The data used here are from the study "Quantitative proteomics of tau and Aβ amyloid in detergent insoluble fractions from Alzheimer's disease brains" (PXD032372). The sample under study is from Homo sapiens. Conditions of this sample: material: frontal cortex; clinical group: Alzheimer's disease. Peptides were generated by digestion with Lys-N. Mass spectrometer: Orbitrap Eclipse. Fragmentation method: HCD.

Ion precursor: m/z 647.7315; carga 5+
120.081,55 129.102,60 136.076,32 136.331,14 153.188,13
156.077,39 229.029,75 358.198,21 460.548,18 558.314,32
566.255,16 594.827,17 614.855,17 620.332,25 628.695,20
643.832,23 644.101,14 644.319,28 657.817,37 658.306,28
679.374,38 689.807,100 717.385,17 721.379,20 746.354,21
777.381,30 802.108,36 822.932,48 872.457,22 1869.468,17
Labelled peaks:
y11++ 689.807
Imm-F 120.081
b15++ 822.932
y1 156.077
b12++ 679.374
y11-CH4SO++ 657.817
b10++ 558.314
parent-NH3^5 644.319
b16++ 872.457
y12++ 746.354
b13-NH3++ 721.379
b11++ 614.855
Peptide call: KSRIFPGDTILETGEVIPPM(ox)KEFPDQHH
Conf.: 0.90
Chemical formula: C145H224N38O44S; Theoretical neutral mass: 3233.6179 Da; Precursor error: +1.0 ppm; Matched intensity: 49%; Cleavages seen: 7 of 27; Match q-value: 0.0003